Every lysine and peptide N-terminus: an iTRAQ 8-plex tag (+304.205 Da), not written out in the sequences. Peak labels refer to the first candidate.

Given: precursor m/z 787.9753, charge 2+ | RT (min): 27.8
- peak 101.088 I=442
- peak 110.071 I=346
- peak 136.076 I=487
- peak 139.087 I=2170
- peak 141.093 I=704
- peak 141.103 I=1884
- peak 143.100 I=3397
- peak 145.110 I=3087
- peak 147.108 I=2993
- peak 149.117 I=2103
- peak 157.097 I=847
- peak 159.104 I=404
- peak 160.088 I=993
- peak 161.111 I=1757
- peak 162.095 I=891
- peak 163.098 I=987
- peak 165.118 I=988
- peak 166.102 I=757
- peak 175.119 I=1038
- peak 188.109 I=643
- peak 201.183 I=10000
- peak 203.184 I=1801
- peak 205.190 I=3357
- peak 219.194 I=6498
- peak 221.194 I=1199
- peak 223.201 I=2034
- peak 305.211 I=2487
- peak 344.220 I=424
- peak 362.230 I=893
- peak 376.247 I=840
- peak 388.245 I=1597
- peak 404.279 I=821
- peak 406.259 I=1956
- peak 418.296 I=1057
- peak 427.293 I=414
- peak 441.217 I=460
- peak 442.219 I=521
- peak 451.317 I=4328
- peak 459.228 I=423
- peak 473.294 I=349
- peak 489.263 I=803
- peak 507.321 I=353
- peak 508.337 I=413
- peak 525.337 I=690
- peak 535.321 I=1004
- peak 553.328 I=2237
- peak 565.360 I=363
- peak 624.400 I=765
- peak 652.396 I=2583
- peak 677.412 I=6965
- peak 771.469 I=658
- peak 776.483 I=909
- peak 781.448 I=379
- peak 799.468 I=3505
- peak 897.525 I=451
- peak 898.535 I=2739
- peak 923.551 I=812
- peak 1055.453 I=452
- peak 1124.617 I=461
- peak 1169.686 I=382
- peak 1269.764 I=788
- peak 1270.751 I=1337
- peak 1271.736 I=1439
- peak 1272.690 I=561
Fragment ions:
m/z 451.317: y1 +K
m/z 677.412: y3 +PE
m/z 776.483: y4 +V
m/z 923.551: y5 +F
m/z 1169.686: y7 +FV
m/z 406.259: b1 +T
m/z 553.328: b2 +F
m/z 652.396: b3 +V
m/z 799.468: b4 +F
m/z 898.535: b5 +V
m/z 1124.617: b7 +PE
m/z 535.321: b2-H2O
m/z 781.448: b4-H2O
m/z 525.337: a2
m/z 624.400: a3
m/z 771.469: a4
m/z 305.211: whole tag
Candidate peptides:
#1 TFVFVPEK	almost certain
PTMs: only the fixed ones; Chemical formula: C62[13C]14H119N15[15N]2O18; Calculated monoisotopic mass: 1573.9329 Da; Precursor error: +2.0 ppm; Share of listed intensity explained: 33%; Backbone bonds with an ion: 6 of 7

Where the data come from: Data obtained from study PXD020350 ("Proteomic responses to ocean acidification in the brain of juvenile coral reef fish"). The sample was sourced from Acanthochromis polyacanthus. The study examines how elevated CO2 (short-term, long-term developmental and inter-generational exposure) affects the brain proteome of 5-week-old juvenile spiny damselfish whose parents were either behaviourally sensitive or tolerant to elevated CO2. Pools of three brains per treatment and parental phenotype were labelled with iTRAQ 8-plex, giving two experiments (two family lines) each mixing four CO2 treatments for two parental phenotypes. Sample conditions: material: whole brain; time: juvenile, 5 weeks old; extract: protein, tryptic peptides, SCX fractionated; mixed channels: control and elevated CO2 (short-term, long-term, inter-generational) for sensitive and tolerant parental phenotypes. Digest: trypsin. Data acquired on Q Exactive HF.